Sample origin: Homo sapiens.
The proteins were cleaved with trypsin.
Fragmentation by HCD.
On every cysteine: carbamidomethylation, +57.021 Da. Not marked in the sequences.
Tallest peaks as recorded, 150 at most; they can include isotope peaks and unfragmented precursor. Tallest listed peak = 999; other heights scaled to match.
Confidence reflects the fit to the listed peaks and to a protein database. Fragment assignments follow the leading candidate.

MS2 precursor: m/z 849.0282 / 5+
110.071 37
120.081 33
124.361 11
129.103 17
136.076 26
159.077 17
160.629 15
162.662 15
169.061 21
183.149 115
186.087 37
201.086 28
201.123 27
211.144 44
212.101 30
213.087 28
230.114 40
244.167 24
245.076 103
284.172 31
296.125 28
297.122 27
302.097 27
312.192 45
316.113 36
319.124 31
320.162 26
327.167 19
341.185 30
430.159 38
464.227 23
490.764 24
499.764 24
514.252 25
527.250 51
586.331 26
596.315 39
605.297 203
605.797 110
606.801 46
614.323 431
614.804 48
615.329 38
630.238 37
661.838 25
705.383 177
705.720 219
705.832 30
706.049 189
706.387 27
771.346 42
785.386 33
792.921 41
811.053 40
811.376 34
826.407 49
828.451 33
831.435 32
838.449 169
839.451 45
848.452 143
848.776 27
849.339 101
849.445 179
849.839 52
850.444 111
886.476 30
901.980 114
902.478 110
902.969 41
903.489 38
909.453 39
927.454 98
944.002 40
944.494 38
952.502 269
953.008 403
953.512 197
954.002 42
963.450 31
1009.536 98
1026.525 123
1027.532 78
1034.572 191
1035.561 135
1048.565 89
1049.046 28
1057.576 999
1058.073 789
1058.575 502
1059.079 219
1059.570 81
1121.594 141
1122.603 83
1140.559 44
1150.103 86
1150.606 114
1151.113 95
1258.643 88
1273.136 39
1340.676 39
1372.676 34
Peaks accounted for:
y2 284.17
y8 838.45
y10 1034.57
y11 1121.59
y12 1258.64
y15²⁺ 792.92
y16²⁺ 828.45
y17²⁺ 901.98
y18²⁺ 952.50
y20²⁺ 1057.58
y20³⁺ 705.38
y22²⁺ 1150.10
b5 614.32
b7 826.41
b8 927.45
b8²⁺ 464.23
b9 1026.53
b10 1140.56
b12 1340.68
b15²⁺ 785.39
y1-H2O 129.10
y18-NH3²⁺ 944.00
y20-H2O²⁺ 1048.57
y20-NH3²⁺ 1049.05
b5-H2O 596.32
b8-H2O 909.45
b11-H2O²⁺ 605.30
b12-H2O²⁺ 661.84
b13-NH3²⁺ 705.83
b18-NH3²⁺ 963.45
a5 586.33
int. SA 159.08
int. LP-CO 183.15
int. GQ 186.09
int. AE 201.09
int. SL 201.12
int. LP 211.14
int. SAA-H2O 212.10
int. PD 213.09
int. SAA 230.11
int. ED 245.08
int. DEG 302.10
int. PIT 312.19
int. AED 316.11
int. TFA 320.16
int. DEGQ 430.16
imm. H 110.07
imm. F 120.08
b11-H2O²⁺ iso1 605.80
b5 iso1 615.33
y20³⁺ iso1 705.72
y20³⁺ iso2 706.05
y20³⁺ iso3 706.39
y8 iso1 839.45
y17²⁺ iso1 902.48
y18²⁺ iso1 953.01
y18²⁺ iso2 953.51
b9 iso1 1027.53
y20²⁺ iso1 1058.07
y20²⁺ iso2 1058.58
y20²⁺ iso3 1059.08
y11 iso1 1122.60
y22²⁺ iso1 1150.61
y22²⁺ iso2 1151.11
Candidate sequences:
1. ERQSLPDTVNSLSAAEDEGQPITFAVQVHSPVPSEAGIHK - probable, 90%
Formula: C183H290N52O64
Measured neutral mass: 4240.105 Da
Residues the ladder does not order: E1-L5, P6-D7, S11-L12, S13-A15, E16-E18, G19-Q20, P21-I22, V26-V28, P31-V32, P33-I38, H39-K40